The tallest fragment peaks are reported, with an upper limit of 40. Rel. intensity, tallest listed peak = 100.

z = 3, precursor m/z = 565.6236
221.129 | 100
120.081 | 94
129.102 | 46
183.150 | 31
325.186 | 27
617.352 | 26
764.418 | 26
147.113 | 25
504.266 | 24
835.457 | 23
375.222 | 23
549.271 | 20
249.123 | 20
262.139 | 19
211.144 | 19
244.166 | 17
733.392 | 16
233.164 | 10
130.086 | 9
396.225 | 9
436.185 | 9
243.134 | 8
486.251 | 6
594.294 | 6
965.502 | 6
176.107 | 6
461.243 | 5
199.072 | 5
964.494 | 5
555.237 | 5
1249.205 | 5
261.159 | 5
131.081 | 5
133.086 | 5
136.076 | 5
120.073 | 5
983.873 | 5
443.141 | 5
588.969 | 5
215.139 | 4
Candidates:
- TFPLNTGEAFLELDK: leaning, 75%
- TFPLNASEAFLELDK: doubtful, 15%
Fragment ions, taking the likeliest candidate: 147.11 = y1; 262.14 = y2; 375.22 = y3; 504.27 = y4; 617.35 = y5; 764.42 = y6; 835.46 = y7; 964.49 = y8; 249.12 = b2; 129.10 = y1-H2O; 130.09 = y1-NH3; 486.25 = y4-H2O; 221.13 = a2; 183.15 = int. PL-CO; 211.14 = int. PL; 215.14 = int. LE-CO; 233.16 = int. FL-CO; 243.13 = int. LE; 261.16 = int. FL; 325.19 = int. PLN; 461.24 = int. EAFL; 120.08 = Imm-F; 965.50 = y8 isotope

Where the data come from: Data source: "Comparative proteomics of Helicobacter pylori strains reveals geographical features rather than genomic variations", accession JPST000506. Sample conditions: organism: Helicobacter pylori. The proteins underwent trypsin digestion.